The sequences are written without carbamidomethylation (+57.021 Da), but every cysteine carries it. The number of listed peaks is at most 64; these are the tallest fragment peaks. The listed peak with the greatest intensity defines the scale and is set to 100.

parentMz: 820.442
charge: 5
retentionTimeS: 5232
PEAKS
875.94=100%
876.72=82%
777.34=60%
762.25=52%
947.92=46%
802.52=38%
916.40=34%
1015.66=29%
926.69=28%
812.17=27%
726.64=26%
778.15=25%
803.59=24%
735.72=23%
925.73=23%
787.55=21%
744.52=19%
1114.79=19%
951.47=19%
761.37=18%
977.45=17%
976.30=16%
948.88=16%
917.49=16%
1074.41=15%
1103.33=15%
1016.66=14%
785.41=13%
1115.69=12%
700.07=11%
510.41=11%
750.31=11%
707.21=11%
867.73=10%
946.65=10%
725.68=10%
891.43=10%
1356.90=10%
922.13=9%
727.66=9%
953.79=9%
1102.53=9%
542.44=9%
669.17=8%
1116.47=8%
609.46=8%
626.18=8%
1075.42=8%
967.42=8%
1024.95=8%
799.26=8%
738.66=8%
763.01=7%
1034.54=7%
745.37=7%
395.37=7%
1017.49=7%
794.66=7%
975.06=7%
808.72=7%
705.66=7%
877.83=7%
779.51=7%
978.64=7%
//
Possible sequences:
#1 ALIVTADANEAVALSARN[Deamidated]IPGVTVVEAN[Deamidated]GINVLDVVNHEK, 0.30
#2 ALIVTADAN[Deamidated]EAVALSARNIPGVTVVEAN[Deamidated]GINVLDVVNHEK, 0.30
#3 ALIVTADANEAVALSARN[Deamidated]IPGVTVVEANGIN[Deamidated]VLDVVNHEK, 0.05
#4 ALIVTADANEAVALSAR[Deamidated]NIPGVTVVEAN[Deamidated]GINVLDVVNHEK, 0.05
#5 something else, 0.30
Positional isomers that this scan does not fully resolve.
Neutral mass: 4097.174 Da
Annotation (first sequence): y3-H2O at 395.37; y5 at 626.18; y13²⁺ at 726.64; y21³⁺ at 735.72; y14²⁺ at 762.25; y16²⁺ at 875.94; b18²⁺ at 891.43; y26³⁺ at 916.40; y17²⁺ at 925.73; b19²⁺ at 947.92; y18²⁺ at 976.30; b21²⁺ at 1024.95; y21²⁺ at 1102.53

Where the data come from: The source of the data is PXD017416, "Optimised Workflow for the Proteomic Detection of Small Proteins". The biological source of the sample is Bacillus subtilis subsp. subtilis str. 168. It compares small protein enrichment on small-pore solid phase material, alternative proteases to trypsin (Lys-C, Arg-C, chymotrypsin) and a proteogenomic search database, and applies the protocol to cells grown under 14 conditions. Recorded for this sample: strain: 168 trp+; material: cells (intracellular proteins); extract: Lys-C digest; method: LTQ Orbitrap Elite, CID. Proteolysis: trypsin. Fragmentation method: CID. Fragments were measured at unit resolution, so match them within 0.5 m/z.